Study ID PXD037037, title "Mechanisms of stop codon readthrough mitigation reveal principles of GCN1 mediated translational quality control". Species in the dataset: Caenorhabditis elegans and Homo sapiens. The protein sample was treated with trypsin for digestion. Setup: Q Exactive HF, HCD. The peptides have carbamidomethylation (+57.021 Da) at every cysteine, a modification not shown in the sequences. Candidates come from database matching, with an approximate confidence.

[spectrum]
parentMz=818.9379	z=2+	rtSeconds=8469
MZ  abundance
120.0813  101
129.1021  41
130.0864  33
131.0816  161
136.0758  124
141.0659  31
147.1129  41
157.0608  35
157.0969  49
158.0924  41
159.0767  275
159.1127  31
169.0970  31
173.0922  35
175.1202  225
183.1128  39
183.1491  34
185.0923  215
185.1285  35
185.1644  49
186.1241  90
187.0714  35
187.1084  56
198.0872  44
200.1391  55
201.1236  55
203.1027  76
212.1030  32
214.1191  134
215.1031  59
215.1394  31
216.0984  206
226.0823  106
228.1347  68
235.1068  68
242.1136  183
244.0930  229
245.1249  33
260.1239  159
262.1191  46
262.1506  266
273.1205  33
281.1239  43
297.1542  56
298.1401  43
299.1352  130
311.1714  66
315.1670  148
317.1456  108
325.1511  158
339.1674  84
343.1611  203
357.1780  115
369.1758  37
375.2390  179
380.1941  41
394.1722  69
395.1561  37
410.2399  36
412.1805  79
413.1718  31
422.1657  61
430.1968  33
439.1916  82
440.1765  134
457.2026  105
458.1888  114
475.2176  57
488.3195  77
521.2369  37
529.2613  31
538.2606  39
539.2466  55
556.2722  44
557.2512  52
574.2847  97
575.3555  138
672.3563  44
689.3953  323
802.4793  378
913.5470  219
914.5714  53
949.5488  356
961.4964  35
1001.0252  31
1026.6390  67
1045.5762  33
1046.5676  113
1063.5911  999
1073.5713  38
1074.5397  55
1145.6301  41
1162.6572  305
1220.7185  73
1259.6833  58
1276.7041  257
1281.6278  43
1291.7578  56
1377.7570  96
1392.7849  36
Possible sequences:
- SATTNVNFLNSIISR | secure
Modified residues: none
Theoretical neutral mass: 1635.8580 Da
Precursor mass error: +2.0 ppm
Cleavages seen: 13 of 14
Protein's organism: Caenorhabditis elegans
Order not fixed by the main ion series: S1-A2
Ions assigned:
- y1, 175.1202
- y2, 262.1506
- y3, 375.2390
- y4, 488.3195
- y5, 575.3555
- y6, 689.3953
- y7, 802.4793
- y8, 949.5488
- y9, 1063.5911
- y10, 1162.6572
- y11, 1276.7041
- y12, 1377.7570
- b2, 159.0767
- b3, 260.1239
- b5, 475.2176
- b6, 574.2847
- y1-17, 158.0924
- y2-17, 245.1249
- y9-18, 1045.5762
- y9-17, 1046.5676
- y10-17, 1145.6301
- y11-17, 1259.6833
- b2-18, 141.0659
- b3-18, 242.1136
- b4-18, 343.1611
- b5-18, 457.2026
- b5-17, 458.1888
- b6-18, 556.2722
- b6-17, 557.2512
- a2, 131.0816
- internal AT, 173.0922
- internal SI-18, 183.1128
- internal TT-18, 185.0923
- internal NV-28, 186.1241
- internal TN-18, 198.0872
- internal LN-28, 200.1391
- internal SI, 201.1236
- internal TT, 203.1027
- internal NV, 214.1191
- internal TN, 216.0984
- internal LN, 228.1347
- internal NF, 262.1191
- internal TNV-18, 297.1542
- internal TTN-18, 299.1352
- internal TNV, 315.1670
- internal TTN, 317.1456
- imm F, 120.0813